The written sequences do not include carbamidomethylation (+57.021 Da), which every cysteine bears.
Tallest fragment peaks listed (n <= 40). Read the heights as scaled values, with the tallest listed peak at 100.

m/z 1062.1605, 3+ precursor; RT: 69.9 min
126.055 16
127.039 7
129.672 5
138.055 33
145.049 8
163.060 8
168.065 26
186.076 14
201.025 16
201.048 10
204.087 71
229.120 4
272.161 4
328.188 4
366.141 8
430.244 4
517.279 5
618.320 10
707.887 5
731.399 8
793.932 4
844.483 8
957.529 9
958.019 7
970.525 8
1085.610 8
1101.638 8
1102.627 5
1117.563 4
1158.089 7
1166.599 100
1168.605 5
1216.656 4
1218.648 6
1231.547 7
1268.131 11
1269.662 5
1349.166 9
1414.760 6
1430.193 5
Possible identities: {"NRN[Glycan:HexNAc2Hex4]ISVNDDGSILITSPTGR at M+1": "90%"}
Modifications: an N-glycan of composition HexNAc2Hex4 on N3 | Calculated monoisotopic mass: 3182.4573 Da | Intensity explained: 66% | Precursor neutral mass: 3183.460 Da (M+1 peak) | Residues whose order the peaks leave open: N1-D8, G10-I12, P17-R20
What each peak is:
ion	m/z
y4	430.244
y5 +S	517.279
y6 +T	618.320
y7 +I	731.399
y8 +L	844.483
y11 +GSI	1101.638
y12 +D	1216.656
HexNAc fragment oxonium	138.055
HexNAc-2H2O oxonium	168.065
HexNAc-H2O oxonium	186.076
HexNAc oxonium	204.087
HexHexNAc oxonium	366.141
Y1(2+)	1166.599
Y2(2+)	1268.131
Y3(2+)	1349.166
Y4(2+)	1430.193

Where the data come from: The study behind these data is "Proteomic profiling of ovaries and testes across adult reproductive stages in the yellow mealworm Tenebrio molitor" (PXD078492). The sample under study is from Tenebrio molitor. Conditions of this sample: material: ovary; time: 1 days post-eclosion. Digested with trypsin. Tandem mass spectra were obtained on Q Exactive HF by means of HCD fragmentation.